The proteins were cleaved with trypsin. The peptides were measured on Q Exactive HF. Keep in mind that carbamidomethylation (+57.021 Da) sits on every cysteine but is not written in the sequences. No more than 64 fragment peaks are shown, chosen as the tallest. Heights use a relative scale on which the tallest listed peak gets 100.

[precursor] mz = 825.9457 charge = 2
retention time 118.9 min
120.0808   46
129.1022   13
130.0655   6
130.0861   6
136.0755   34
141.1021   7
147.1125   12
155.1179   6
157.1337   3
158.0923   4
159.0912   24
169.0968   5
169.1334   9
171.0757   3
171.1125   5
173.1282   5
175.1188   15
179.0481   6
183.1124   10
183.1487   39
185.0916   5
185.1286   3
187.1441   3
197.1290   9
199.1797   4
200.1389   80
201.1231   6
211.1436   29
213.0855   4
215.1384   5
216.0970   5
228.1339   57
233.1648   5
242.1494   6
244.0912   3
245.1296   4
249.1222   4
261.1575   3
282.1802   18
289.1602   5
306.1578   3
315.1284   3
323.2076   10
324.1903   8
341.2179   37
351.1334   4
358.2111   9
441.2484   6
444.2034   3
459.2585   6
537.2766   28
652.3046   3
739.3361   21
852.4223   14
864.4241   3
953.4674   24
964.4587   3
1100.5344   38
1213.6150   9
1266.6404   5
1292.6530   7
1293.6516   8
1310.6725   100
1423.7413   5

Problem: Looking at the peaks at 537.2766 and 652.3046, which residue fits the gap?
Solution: The difference is 115.0280, which corresponds to aspartate (D), residue mass 115.0269.

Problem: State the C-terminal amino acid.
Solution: Arginine (R).

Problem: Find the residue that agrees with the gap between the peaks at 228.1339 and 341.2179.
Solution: The distance between the peaks is 113.0840, which fits the residue mass of leucine or isoleucine (L/I), 113.0841.

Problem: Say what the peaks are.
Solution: 120.0808 is imm F; 158.0923 is y1-NH3; 173.1282 is internal-IS-CO; 175.1188 is y1; 183.1124 is internal-IS-H2O; 183.1487 is internal-LP-CO; 187.1441 is internal-TI-CO; 197.1290 is internal-TI-H2O; 200.1389 is a2; 201.1231 is internal-IS; 211.1436 is internal-LP; 215.1384 is internal-TI; 228.1339 is b2; 233.1648 is internal-IF-CO; 249.1222 is internal-FT; 261.1575 is internal-IF; 289.1602 is y2; 323.2076 is b3-H2O; 324.1903 is b3-NH3; 341.2179 is b3; 358.2111 is internal-PIF; 459.2585 is internal-PIFT; 537.2766 is y4; 652.3046 is y5; 739.3361 is y6; 852.4223 is y7; 953.4674 is y8; 1100.5344 is y9; 1213.6150 is y10; 1292.6530 is y11-H2O; 1293.6516 is y11-NH3; 1310.6725 is y11

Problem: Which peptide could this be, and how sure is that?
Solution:
1. NLLPIFTISDTFNR | 99%

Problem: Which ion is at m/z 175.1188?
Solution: The signal at m/z 175.1188 corresponds to y1, namely the last residue (R), charge 1+.